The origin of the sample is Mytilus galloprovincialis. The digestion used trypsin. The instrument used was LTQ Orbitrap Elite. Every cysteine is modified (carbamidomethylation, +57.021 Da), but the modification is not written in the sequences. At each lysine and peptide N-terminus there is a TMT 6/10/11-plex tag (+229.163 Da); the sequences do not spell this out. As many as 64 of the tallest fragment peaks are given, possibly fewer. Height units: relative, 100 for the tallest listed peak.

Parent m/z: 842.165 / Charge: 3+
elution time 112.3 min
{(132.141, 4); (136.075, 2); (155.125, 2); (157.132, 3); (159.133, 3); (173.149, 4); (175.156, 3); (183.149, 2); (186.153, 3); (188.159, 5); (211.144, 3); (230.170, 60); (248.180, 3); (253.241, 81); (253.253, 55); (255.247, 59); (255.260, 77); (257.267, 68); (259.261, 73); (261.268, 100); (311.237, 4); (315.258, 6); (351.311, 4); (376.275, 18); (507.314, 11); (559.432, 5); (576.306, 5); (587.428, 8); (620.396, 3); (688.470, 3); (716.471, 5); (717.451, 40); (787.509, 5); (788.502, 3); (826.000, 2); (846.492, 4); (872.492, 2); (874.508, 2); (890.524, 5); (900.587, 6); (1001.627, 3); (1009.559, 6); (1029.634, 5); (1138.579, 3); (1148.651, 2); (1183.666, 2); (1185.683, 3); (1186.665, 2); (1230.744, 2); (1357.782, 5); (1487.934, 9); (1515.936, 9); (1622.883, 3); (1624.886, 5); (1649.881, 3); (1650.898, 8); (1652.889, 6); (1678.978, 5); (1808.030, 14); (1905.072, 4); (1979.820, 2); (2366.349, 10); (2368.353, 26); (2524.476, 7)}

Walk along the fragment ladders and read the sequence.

Precursor neutral mass is 2523.473 Da (m/z 842.165, charge state 3+).

Starting from water plus a proton (19.018), the y series reads from the C-terminus:
y1 376.275: +357.257 = K(+229.16)
y2 507.314: +131.039 = M
y3 620.396: +113.082 = L/I
y4 717.451: +97.055 = P
y5 846.492: +129.041 = E
y6 1009.559: +163.067 = Y
y 1624.886: +615.327 = a gap that this step does not resolve
MH+ minus the last y ion: 899.59 = a gap that this step does not resolve

b series, N-terminal residue first, counted from a proton (1.007):
b1 587.428: +586.421 = K(+229.16) with the terminal +229.16
b2 716.471: +129.043 = E
b3 787.509: +71.038 = A
b4 900.587: +113.078 = L/I
b5 1029.634: +129.047 = E
b7 1515.936: +486.302 = tentatively E + K(+229.16), order unknown
b9 1808.030: +292.094 = tentatively E + Y, order unknown
b10 1905.072: +97.042 = P
Spacing between the final b ion and MH+ minus water: 601.40 = a gap that this step does not resolve

What the steps support is KEALE<486.302>YEPLMK; they leave the rest open. L stands for leucine or isoleucine, which have the same mass.

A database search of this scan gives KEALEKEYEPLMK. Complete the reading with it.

486.302: K[TMT6plex]E, 486.300 by calculation
Total: 2523.479 Da calculated, 2523.473 Da from the precursor.

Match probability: 0.99
Interpreted peaks:
Imm-Y	136.075
intact tag	230.170
y1	376.275
y2	507.314
a1	559.432
b1	587.428
y3	620.396
a2	688.470
b2	716.471
y4	717.451
b3	787.509
y5	846.492
b4	900.587
y6	1009.559
b5	1029.634
y7	1138.579
a7	1487.934
b7	1515.936
y9	1624.886
b8	1678.978
b9	1808.030
b10	1905.072
precursor	2524.476